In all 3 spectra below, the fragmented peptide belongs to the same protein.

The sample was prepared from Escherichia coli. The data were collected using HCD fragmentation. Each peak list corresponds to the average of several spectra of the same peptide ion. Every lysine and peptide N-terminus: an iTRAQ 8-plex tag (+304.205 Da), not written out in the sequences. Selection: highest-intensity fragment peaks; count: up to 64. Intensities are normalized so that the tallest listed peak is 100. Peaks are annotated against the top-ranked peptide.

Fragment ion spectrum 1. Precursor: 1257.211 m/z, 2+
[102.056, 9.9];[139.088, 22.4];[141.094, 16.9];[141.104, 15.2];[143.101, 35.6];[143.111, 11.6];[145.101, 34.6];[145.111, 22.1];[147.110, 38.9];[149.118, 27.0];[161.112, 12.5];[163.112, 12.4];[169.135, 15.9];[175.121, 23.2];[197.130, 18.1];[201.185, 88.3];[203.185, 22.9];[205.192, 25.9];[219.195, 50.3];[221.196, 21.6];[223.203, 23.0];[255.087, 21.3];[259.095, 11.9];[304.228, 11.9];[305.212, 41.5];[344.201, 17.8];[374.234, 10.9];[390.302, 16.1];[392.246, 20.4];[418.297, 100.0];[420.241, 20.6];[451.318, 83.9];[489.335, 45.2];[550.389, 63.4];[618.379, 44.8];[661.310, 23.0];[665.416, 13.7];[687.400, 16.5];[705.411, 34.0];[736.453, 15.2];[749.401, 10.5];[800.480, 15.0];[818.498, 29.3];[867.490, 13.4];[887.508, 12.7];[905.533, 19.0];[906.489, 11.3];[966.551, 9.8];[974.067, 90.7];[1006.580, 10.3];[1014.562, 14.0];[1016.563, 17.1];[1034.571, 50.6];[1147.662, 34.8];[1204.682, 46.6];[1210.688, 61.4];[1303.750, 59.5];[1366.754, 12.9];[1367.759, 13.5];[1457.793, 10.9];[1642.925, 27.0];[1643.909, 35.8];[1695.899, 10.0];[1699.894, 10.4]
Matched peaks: y1 at 451.318; y2 at 550.389; y3 at 665.416; y4 at 736.453; y5 at 867.490; y6 at 1014.562; y8 at 1210.688; y10 at 1366.754; b1 at 418.297; b2 at 489.335; b3 at 618.379; b4 at 705.411; b5 at 818.498; b6 at 905.533; b7 at 1034.571; b8 at 1147.662; b9 at 1204.682; b10 at 1303.750; b4-H2O at 687.400; b5-H2O at 800.480; b6-H2O at 887.508; b7-H2O at 1016.563; a1 at 390.302; a7 at 1006.580; int VP-CO at 169.135; int VP at 197.130; int PVF at 344.201; int PVFMAD at 661.310; imm(E) at 102.056; tag ion at 305.212; y10 iso1 at 1367.759
Top hit: LAESLSEIGVPVFMADVK
Chance of being right: 99%
Other candidates: none in contention

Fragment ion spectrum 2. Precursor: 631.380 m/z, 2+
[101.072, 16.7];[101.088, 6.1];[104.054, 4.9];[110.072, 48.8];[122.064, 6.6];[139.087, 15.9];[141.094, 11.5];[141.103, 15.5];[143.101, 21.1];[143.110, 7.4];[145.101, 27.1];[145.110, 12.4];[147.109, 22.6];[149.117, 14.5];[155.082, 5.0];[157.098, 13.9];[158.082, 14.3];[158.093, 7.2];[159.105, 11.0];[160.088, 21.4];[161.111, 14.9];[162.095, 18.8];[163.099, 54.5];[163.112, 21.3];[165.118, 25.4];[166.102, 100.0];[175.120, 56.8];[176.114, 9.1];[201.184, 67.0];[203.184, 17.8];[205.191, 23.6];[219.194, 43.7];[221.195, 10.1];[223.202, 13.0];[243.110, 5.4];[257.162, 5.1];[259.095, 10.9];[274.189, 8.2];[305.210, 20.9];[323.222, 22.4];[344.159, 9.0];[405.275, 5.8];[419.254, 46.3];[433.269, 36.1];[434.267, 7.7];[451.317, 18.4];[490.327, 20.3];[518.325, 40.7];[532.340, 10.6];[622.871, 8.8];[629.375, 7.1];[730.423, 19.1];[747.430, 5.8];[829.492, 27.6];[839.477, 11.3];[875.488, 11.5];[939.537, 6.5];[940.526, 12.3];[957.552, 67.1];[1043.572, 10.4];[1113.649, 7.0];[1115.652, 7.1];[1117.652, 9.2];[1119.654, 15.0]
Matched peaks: y1 at 175.120; y2 at 274.189; y5 at 629.375; y6 at 730.423; y7 at 829.492; b1 at 433.269; b2 at 532.340; b4 at 747.430; b5 at 875.488; y1-NH3 at 158.093; y2-NH3 at 257.162; a1 at 405.275; parent-NH3++ at 622.871; imm(Q) at 101.072; tag ion at 305.210; b1 iso1 at 434.267
Top hit: QVTNQIVR
Chance of being right: 99%
Other candidates: none in contention

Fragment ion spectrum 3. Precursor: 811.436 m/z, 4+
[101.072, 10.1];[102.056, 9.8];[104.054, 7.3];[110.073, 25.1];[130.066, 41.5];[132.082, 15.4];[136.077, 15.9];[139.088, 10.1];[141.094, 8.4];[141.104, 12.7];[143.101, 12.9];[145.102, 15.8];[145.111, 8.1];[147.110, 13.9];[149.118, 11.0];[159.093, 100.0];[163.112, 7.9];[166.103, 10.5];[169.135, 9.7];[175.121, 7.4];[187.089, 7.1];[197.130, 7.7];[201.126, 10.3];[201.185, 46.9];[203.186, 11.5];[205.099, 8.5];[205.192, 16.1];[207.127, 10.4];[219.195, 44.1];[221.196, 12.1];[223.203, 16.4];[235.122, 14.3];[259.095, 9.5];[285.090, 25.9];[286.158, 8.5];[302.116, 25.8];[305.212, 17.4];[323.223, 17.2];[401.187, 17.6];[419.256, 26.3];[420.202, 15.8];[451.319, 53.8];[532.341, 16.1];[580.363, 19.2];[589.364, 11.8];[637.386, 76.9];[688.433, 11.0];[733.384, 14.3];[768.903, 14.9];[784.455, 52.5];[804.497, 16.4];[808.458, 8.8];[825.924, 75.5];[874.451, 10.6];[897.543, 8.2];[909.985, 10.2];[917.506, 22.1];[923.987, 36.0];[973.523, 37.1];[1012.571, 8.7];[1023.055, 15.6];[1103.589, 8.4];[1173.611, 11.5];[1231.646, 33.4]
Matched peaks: y1 at 451.319; y2 at 580.363; y3 at 637.386; y4 at 784.455; y5 at 897.543; y6 at 1012.571; b1 at 419.256; b2 at 532.341; b3 at 589.364; b4 at 688.433; b6 at 917.506; b7 at 1103.589; b8 at 1231.646; b10++ at 733.384; b11++ at 768.903; b12++ at 825.924; b13++ at 874.451; b14++ at 923.987; b15++ at 973.523; b16++ at 1023.055; b18++ at 1173.611; int PV-CO at 169.135; int PV at 197.130; int FG at 205.099; int PH-CO at 207.127; int PH at 235.122; int VW at 286.158; int DW at 302.116; int VWD at 401.187; int PHAN at 420.202; imm(Q) at 101.072; imm(E) at 102.056; imm(H) at 110.073; imm(W) at 159.093; tag ion at 305.212
Top hit: NIGVNDWQPHANPVVVWDIFGEK
Chance of being right: 99%
Other candidates: none in contention

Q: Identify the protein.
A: Uncharacterized protein YjgR (yjgR, P39342).

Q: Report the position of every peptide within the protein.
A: LAESLSEIGVPVFMADVK (43-60), NIGVNDWQPHANPVVVWDIFGEK (82-104), QVTNQIVR (481-488).

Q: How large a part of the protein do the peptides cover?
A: Sequence coverage: 49/500 residues, 10%.